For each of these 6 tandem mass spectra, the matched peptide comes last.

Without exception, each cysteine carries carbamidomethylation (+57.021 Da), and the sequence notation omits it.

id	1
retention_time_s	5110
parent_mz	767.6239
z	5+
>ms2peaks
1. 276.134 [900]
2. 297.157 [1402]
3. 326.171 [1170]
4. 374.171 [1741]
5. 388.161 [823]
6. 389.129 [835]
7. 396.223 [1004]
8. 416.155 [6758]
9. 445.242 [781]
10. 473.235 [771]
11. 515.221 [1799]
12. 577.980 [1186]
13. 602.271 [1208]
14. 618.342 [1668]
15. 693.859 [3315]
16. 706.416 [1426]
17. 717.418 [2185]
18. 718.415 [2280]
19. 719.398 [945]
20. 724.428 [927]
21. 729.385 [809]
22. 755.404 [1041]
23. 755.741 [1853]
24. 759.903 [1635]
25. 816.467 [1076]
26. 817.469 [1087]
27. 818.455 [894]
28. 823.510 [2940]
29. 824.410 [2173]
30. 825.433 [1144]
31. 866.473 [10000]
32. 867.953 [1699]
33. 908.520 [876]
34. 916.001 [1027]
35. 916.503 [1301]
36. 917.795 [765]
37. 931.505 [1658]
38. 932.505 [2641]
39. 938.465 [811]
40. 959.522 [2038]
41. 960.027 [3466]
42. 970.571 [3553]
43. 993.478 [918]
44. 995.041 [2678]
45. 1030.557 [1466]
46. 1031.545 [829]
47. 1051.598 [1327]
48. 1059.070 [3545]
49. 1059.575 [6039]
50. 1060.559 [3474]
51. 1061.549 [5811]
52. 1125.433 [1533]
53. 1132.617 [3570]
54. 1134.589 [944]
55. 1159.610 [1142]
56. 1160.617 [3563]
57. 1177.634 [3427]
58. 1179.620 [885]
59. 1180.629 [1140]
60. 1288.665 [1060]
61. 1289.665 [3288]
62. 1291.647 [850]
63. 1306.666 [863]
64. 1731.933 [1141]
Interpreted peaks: y7 (824.410); y10 (1177.634); y11 (1306.666); y15 (1731.933); y15 2+ (866.473); y15 3+ (577.980); y16 2+ (916.001); y17 2+ (959.522); y18 2+ (995.041); y19 2+ (1030.557); y20 2+ (1059.070); y21 2+ (1132.617); y21 3+ (755.404); y26 3+ (917.795); b8 (724.428); b9 (823.510); b10 (970.571); y10-H2O (1159.610); y10-NH3 (1160.617); y11-H2O (1288.665); y11-NH3 (1289.665); b8-H2O (706.416); internal FGA (276.134); internal PAGA (297.157); internal GDTD (389.129); internal PAGAV (396.223); y21 3+ 13C (755.741); y16 2+ 13C (916.503); y17 2+ 13C (960.027); y20 2+ 13C (1059.575)
Proposed peptides: {"KIPAGAVSVFLGDTDVFGAASVPSLKEPQKPEQPTPR": 0.90}
Bond coverage: 14 of 36 | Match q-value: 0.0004 | Protein match: WASH complex subunit 2C (WASHC2C, Q9Y4E1) | Neutral mass: 3833.083 Da

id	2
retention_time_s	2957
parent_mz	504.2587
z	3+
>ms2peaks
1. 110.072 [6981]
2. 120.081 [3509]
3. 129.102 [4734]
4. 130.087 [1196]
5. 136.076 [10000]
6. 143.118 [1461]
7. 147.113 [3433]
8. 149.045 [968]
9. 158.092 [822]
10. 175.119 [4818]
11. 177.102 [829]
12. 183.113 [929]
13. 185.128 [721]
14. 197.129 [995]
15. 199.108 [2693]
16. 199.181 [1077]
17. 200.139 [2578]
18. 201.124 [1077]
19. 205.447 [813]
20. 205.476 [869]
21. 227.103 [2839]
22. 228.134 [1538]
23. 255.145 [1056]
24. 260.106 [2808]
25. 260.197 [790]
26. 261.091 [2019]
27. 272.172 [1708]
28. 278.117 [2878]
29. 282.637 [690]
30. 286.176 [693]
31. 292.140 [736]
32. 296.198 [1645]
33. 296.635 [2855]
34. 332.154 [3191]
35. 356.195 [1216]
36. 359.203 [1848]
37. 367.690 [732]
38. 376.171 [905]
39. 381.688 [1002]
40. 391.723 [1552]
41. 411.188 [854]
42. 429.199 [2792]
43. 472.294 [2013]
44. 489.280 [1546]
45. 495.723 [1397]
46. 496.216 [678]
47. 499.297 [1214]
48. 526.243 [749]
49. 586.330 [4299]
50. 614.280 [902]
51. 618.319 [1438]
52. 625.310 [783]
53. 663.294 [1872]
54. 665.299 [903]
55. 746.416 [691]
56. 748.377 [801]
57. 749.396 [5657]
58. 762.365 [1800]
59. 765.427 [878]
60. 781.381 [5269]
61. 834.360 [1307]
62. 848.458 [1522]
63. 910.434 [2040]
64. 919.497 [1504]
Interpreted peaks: y1 (175.119); y2 (272.172); y3 (359.203); y4 (472.294); y5 (586.330); y6 (749.396); y7 (848.458); y8 (919.497); b3 (292.140); b4 (429.199); b5 2+ (296.635); b6 (663.294); b6 2+ (332.154); b7 (762.365); b7 2+ (381.688); y1-NH3 (158.092); y2-NH3 (255.145); y4-NH3 2+ (228.134); b4-H2O (411.188); internal LS-H2O (183.113); internal LS (201.124); internal PGHYA (526.243); internal PGHYAV (625.310); imm. H (110.072); imm. Y (136.076)
Proposed peptides: {"HPGHYAVYNLSPR": 0.99}
Bond coverage: 10 of 12 | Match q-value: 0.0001 | Protein match: Cyclin-G-associated kinase (GAK, O14976) | Neutral mass: 1509.754 Da

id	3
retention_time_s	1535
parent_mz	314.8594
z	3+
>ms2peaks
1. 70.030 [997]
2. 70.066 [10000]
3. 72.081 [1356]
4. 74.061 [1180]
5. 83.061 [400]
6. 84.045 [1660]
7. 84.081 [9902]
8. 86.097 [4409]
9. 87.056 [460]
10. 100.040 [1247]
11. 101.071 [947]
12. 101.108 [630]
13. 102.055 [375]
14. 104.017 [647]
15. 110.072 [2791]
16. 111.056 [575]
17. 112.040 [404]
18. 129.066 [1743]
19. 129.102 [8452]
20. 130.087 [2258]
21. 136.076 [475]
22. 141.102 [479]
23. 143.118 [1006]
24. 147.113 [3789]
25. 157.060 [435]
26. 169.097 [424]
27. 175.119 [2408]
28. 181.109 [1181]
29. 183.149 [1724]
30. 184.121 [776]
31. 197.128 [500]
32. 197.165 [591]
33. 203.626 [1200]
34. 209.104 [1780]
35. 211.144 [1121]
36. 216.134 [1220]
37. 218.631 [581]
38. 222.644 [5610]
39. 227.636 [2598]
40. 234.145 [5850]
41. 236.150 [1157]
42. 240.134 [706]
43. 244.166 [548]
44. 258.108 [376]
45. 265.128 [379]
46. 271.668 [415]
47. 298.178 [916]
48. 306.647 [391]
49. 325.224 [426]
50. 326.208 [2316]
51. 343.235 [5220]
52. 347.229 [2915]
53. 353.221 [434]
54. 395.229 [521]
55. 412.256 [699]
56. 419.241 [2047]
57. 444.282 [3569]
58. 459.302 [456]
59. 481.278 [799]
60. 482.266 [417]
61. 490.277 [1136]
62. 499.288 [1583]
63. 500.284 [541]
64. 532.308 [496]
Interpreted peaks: y1 (147.113); y1 2+ (74.061); y2 (234.145); y3 (347.229); y4 (444.282); y4 2+ (222.644); b2 (129.066); b5 (412.256); b6 (499.288); y1-H2O (129.102); y1-NH3 (130.087); y2-H2O (216.134); b2-H2O (111.056); b6-H2O (481.278); a2 (101.071); internal PI-CO (183.149); internal PI (211.144); internal SPI (298.178); imm. P (70.066); imm. V (72.081); imm. K-NH3 (84.081); imm. L/I (86.097); imm. K (101.108)
Proposed peptides: {"GAALVSPISK": 0.99}
Bond coverage: 6 of 9 | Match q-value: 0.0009 | Protein match: Phosphatidylinositol 3,4,5-trisphosphate 3-phosphatase TPTE2 (TPTE2, Q6XPS3) | Neutral mass: 941.556 Da

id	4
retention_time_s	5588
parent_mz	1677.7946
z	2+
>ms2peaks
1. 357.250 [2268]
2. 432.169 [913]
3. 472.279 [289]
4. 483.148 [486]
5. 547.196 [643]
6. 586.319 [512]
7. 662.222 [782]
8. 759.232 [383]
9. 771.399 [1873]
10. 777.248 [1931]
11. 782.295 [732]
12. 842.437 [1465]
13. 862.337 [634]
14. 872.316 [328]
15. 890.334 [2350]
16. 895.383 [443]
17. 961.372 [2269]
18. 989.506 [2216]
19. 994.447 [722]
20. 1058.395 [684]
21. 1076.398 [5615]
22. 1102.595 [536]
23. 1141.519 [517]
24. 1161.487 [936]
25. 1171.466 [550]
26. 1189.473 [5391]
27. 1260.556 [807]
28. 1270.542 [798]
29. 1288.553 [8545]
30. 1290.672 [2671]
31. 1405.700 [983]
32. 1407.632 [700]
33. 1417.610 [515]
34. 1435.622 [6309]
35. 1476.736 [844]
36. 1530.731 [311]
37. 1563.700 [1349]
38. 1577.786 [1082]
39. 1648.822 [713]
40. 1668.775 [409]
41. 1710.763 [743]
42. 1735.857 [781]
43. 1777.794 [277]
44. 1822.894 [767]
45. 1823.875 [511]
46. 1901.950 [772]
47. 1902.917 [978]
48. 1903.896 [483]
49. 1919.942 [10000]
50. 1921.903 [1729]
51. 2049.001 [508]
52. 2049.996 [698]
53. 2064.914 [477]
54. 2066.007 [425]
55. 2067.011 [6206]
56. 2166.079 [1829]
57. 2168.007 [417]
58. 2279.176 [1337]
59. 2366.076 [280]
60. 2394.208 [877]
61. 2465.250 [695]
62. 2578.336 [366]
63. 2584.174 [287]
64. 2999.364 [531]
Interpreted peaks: y3 (357.250); y4 (472.279); y5 (586.319); y7 (771.399); y8 (842.437); y9 (989.506); y10 (1102.595); y12 (1290.672); y13 (1405.700); y14 (1476.736); y15 (1577.786); y16 (1648.822); y17 (1735.857); y18 (1822.894); y19 (1919.942); y20 (2067.011); y21 (2166.079); y22 (2279.176); y23 (2394.208); y24 (2465.250); y25 (2578.336); y29 2+ (1530.731); b3 (432.169); b4 (547.196); b5 (662.222); b6 (777.248); b7 (890.334); b8 (961.372); b9 (1076.398); b10 (1189.473); b11 (1288.553); b12 (1435.622); b16 (1777.794); b19 (2064.914); b22 (2366.076); b24 (2584.174); y19-H2O (1901.950); y19-NH3 (1902.917); y20-H2O (2049.001); y20-NH3 (2049.996); b6-H2O (759.232); b7-H2O (872.316); b9-H2O (1058.395); b10-H2O (1171.466); b11-H2O (1270.542); b12-H2O (1417.610); a7 (862.337); a10 (1161.487); a11 (1260.556); a12 (1407.632); precursor-H2O 2+ (1668.775); internal HDDD (483.148)
Proposed peptides: {"MYHDDDLADLVFPSSATADTSIFAGQNDPLK": 0.90}
Bond coverage: 25 of 30 | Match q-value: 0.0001 | Protein match: Microtubule-associated protein 4 (MAP4, P27816) | Neutral mass: 3353.575 Da

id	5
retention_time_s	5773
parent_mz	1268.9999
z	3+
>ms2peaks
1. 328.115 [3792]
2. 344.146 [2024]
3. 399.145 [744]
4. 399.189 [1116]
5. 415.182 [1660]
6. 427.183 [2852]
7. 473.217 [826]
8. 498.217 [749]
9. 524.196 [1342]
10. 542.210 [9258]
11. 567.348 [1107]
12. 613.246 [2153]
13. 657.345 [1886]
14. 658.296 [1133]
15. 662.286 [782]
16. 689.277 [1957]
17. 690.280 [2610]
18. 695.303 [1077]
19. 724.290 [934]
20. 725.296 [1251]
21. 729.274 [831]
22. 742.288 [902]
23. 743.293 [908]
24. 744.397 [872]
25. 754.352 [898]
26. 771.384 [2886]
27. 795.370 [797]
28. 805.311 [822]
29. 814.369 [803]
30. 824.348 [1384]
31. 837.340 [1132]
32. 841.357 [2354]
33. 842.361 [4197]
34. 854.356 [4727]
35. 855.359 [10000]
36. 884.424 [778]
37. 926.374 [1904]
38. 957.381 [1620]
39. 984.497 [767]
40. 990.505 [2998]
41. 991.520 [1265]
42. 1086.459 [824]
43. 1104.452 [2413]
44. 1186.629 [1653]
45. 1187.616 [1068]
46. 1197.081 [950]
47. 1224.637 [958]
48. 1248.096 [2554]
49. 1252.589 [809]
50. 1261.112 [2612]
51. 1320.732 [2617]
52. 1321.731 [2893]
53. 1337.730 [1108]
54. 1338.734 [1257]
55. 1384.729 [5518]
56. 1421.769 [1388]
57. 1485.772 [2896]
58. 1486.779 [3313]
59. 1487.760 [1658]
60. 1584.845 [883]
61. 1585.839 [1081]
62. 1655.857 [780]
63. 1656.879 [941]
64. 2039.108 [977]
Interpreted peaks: y6 (695.303); y9 (990.505); y11 (1186.629); y13 (1384.729); y14 (1485.772); y15 (1584.845); y16 (1655.857); b5 (473.217); b7 (658.296); b8 (771.384); b13 (1224.637); b14 (1337.730); y13-CH4SO (1320.732); y14-CH4SO (1421.769); y26-H2O 2+ (1338.734); b8-NH3 (754.352); internal PATALL (567.348); y13-CH4SO 13C (1321.731); y14 13C (1486.779); y15 13C (1585.839)
Proposed peptides: {"AMQAAGQIPATALLPTMTPDGLAVTPTPVPVVGSQM[Oxidation]TR": 0.90}
Bond coverage: 12 of 37 | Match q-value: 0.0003 | Protein match: Splicing factor U2AF 65 kDa subunit (U2AF2, P26368) | Neutral mass: 3803.978 Da

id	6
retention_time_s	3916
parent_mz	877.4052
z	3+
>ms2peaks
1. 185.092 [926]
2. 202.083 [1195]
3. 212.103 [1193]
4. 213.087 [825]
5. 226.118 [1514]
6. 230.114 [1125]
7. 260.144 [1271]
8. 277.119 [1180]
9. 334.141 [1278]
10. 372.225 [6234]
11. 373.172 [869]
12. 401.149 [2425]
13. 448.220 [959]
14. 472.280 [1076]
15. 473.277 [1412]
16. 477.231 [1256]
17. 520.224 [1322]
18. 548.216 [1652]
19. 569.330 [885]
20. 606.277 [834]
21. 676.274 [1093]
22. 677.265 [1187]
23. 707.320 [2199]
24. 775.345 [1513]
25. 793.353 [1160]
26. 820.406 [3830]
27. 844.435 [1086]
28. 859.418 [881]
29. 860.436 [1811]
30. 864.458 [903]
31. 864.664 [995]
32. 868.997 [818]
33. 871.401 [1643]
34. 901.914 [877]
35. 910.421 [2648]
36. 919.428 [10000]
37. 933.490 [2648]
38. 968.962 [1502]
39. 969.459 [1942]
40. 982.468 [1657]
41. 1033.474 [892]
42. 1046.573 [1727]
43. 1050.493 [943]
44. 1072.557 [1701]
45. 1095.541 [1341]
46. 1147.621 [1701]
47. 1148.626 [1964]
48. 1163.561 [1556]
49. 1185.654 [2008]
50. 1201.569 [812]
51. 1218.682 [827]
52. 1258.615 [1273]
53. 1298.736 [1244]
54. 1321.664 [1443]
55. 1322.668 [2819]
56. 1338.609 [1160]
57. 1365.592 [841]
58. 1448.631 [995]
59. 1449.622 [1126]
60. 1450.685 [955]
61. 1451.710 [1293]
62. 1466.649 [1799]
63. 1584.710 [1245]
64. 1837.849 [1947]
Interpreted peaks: y3 (372.225); y4 (473.277); y7 (844.435); y14 (1584.710); y17 (1837.849); y17 2+ (919.428); y18 2+ (968.962); y19 2+ (1033.474); b2 (230.114); b7 (793.353); y17-H2O 2+ (910.421); b2-H2O (212.103); b2-NH3 (213.087); b4-NH3 (401.149); b5-NH3 (548.216); b6-H2O (676.274); b6-NH3 (677.265); b7-H2O (775.345); precursor-H2O 3+ (871.401); internal GFE (334.141); y18 2+ 13C (969.459)
Proposed peptides: {"QTMGFEVPGVSSEENGHSFHTPQK": 0.90}
Bond coverage: 8 of 23 | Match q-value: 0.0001 | Protein match: HBS1-like protein (HBS1L, Q9Y450) | Neutral mass: 2629.194 Da

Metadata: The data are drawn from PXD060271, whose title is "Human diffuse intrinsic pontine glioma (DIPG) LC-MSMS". Sampled organism(s): Homo sapiens. Sample details: material: cells; extract: anti-Flag immunoprecipitation. Digestion was done with trypsin. Setup: Q Exactive HF, HCD.